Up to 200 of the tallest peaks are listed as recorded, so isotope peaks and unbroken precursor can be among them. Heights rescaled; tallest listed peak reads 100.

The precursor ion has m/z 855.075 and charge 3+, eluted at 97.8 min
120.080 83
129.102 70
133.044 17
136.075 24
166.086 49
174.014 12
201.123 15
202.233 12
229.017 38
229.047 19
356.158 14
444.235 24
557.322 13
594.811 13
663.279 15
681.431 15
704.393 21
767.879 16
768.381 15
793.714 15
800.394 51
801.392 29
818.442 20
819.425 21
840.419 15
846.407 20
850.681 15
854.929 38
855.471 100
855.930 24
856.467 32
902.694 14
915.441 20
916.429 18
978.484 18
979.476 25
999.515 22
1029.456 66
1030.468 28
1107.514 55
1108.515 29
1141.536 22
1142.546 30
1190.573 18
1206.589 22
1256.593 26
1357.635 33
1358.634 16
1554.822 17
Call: KSLDLFNC(cam)EVTNLNDYRESVF
Probability correct: 99%
Chemical formula: C112H171N29O38S
Monoisotopic mass: 2562.2061 Da
Intensity explained: 53%
Bonds covered: 11 of 20
Protein match: Acidic leucine-rich nuclear phosphoprotein 32 family member B (ANP32B, Q92688)
Location: 116-136
Measured neutral mass: 2562.203 Da
Ions assigned: Imm-F (120.080), Imm-C(cam) (133.044), Imm-Y (136.075), y1 (166.086), internal-SL (201.123), b5 (557.322), b6 (704.393), b13^2 (767.879), b13^2 iso1 (768.381), y6 (800.394), y6 iso1 (801.392), b7 (818.442), b8 (978.484), y8 (1029.456), y8 iso1 (1030.468), b9 (1107.514), b9 iso1 (1108.515), b19-17^2 (1141.536), y9 (1142.546), b20-18^2 (1190.573), b10 (1206.589), y10 (1256.593), y11 (1357.635), y11 iso1 (1358.634)

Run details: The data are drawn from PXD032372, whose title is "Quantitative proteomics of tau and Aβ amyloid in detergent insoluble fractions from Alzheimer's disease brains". Sampled organism(s): Homo sapiens. Recorded for this sample: material: frontal cortex; clinical group: Alzheimer's disease. The digestion used Lys-N. Recorded with HCD fragmentation (instrument: Orbitrap Eclipse).